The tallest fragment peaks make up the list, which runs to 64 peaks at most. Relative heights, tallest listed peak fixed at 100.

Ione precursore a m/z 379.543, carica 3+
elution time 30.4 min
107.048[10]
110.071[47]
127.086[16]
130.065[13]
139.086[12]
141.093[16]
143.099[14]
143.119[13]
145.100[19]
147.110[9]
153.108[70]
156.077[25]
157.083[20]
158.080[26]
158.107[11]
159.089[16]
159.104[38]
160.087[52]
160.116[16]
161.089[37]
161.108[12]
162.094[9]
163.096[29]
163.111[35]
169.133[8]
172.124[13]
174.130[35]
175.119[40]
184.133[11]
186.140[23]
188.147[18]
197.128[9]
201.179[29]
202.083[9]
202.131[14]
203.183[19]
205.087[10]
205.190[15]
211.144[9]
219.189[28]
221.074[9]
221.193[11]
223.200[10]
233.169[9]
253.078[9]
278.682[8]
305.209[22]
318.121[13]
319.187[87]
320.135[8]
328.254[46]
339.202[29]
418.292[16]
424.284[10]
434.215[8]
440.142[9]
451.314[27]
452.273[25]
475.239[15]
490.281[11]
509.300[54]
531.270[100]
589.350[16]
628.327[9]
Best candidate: [+304.2054]-FGPPVC[+57.0215]R
How sure: 99%
Backbone bonds with an ion: 5 of 6
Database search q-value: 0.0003
Measured neutral mass: 1135.607 Da
Residues whose order the peaks leave open: V5-C6
Annotated peaks: 175.12 = y1, 305.21 = cleaved tag, 318.12 = y2-NH3, 424.28 = a1, 434.22 = y3, 452.27 = b1, 509.30 = b2, 531.27 = y4, 628.33 = y5

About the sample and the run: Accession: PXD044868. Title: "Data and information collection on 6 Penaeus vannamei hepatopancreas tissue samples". The biological source of the sample is Penaeus vannamei. Proteins were subjected to digestion with trypsin. The data come from Q Exactive HF.